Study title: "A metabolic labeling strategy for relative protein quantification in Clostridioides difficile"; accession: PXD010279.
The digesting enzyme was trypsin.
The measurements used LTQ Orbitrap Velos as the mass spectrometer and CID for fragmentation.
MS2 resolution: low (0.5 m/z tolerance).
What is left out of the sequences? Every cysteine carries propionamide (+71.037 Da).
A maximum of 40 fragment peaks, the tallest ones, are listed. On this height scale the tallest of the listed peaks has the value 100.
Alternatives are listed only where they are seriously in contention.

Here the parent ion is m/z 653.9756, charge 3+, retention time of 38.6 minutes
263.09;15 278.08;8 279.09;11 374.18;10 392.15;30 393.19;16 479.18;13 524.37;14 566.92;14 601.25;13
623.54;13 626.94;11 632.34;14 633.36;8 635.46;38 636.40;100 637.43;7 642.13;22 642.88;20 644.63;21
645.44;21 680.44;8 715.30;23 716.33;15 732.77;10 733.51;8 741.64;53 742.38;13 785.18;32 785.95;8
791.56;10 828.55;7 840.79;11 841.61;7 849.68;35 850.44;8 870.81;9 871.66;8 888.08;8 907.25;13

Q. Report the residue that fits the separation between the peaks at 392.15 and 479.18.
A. The observed gap, 87.03, agrees with the residue mass of serine (S), 87.03.

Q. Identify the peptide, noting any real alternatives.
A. FDESPTNKVNINGSYM(ox)K
Match confidence: confident

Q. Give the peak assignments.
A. 741.64 -> y13++ | 849.68 -> y15++ | 785.18 -> y14++ | 392.15 -> b3 | 715.30 -> y6 | 263.09 -> b2 | 566.92 -> b10++ or y15+++ | 623.54 -> b11++ | 479.18 -> b4 | 907.25 -> y16++ or b16++ | 601.25 -> y5 | 374.18 -> b3-H2O | 680.44 -> b12++ | 828.55 -> y7

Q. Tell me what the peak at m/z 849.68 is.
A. m/z 849.68 is due to y15++, that is, the last 15 residues (ESPTNKVNINGSYMK), charge 2+.

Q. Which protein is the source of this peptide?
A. Inositol-5'-monophosphate dehydrogenase (IMP dehydrogenase) (IMPDH) (IMPD) (guaB, Q185K9), residues 387 to 403.